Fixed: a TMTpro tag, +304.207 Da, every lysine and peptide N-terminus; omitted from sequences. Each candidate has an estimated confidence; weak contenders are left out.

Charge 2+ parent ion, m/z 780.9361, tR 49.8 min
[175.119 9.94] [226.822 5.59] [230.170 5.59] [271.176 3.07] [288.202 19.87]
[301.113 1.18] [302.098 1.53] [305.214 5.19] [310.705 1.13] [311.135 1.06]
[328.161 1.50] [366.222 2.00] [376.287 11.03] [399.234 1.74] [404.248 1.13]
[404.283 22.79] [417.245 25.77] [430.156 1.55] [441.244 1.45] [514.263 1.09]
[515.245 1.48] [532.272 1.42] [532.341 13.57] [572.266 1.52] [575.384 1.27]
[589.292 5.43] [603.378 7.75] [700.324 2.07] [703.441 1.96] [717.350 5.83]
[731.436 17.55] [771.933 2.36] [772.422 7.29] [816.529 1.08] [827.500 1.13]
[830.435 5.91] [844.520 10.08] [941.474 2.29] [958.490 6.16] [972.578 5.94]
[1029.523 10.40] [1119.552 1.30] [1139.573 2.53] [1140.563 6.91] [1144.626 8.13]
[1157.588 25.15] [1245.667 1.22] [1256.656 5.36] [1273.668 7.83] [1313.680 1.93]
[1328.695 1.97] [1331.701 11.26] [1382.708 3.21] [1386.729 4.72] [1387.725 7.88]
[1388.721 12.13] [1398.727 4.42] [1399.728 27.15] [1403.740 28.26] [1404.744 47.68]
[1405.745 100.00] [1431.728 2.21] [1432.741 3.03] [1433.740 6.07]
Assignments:
ion	m/z
y1	175.119
y2	288.202
y3	417.245
y4	532.272
y5	589.292
y6	717.350
y7	830.435
y8	958.490
y9	1029.523
y10	1157.588
b1	404.283
b2	532.341
b3	603.378
b4	731.436
b5	844.520
b6	972.578
b8	1144.626
b9	1273.668
y2-NH3	271.176
y3-H2O	399.234
y4-H2O	514.263
y4-NH3	515.245
y5-NH3	572.266
y6-NH3	700.324
y8-NH3	941.474
y10-H2O	1139.573
y10-NH3	1140.563
b5-NH3	827.500
a1	376.287
a3	575.384
a4	703.441
a5	816.529
a9	1245.667
parent-H2O++	771.933
parent-NH3++	772.422
int(QGD)	301.113
int(GDE)	302.098
int(QAQ)	328.161
int(QGDE)	430.156
int(QAQI)	441.244
whole tag	305.214
Matches:
1. VQAQIQGDEIR | almost certain, 99%
Molecular formula: C60[13C]7H114N18[15N]2O22; Calculated monoisotopic mass: 1559.8592 Da; Mass error: -1.0 ppm; Explained intensity: 49%

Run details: Cleavage enzyme: trypsin. The instrument was Orbitrap Fusion Lumos.